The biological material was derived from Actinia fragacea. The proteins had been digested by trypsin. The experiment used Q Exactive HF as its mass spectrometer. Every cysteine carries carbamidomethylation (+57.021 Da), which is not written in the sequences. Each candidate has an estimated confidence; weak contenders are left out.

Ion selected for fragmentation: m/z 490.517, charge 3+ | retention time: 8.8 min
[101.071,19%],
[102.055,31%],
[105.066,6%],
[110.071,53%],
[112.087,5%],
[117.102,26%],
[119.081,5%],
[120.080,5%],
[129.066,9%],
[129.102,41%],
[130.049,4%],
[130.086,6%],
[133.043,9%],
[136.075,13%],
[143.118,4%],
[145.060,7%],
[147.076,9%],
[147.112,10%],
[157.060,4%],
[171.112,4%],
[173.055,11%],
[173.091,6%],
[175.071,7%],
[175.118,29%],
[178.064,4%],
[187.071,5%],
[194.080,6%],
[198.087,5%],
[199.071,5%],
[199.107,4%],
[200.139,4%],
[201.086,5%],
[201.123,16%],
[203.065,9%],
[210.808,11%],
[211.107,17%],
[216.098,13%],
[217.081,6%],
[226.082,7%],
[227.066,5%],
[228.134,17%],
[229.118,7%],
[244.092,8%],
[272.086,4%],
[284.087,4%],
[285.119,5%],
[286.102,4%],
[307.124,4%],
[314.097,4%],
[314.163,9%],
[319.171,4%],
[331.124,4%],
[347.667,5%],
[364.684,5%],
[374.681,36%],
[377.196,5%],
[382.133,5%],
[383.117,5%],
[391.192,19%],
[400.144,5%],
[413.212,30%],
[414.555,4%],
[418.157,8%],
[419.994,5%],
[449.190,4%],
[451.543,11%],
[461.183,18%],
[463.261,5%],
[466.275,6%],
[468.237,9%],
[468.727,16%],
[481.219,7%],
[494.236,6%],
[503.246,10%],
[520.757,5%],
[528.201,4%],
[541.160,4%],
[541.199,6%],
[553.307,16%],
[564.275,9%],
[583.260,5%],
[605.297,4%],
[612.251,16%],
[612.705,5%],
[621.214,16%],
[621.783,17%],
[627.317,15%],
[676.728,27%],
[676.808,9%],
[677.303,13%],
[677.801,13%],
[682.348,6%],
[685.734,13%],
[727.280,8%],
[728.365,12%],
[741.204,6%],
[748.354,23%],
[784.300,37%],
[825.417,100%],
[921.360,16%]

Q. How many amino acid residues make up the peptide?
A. 11 amino acid residues.

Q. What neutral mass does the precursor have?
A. 1468.529 Da = 3 × (m/z − 1.00728).

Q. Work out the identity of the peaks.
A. y1 175.118 | y3 449.190 | y4 612.251 | y5 727.280 | y6 784.300 | y7 921.360 | y7 2+ 461.183 | y8 2+ 541.199 | y9 2+ 621.214 | y10 2+ 685.734 | b2 229.118 | y9-NH3 2+ 612.705 | y10-H2O 2+ 676.728 | b2-H2O 211.107 | a2 201.123 | Imm-E 102.055 | Imm-H 110.071 | Imm-R-NH3 112.087 | Imm-C(cam) 133.043 | Imm-Y 136.075

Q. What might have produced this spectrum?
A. VECCHGDYCNR (0.99)

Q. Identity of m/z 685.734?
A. m/z 685.734: y10 2+, the last 10 residues (ECCHGDYCNR), charge 2+.

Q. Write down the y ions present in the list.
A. y1, y3, y4, y5, y6, y7, y8, y9 and y10.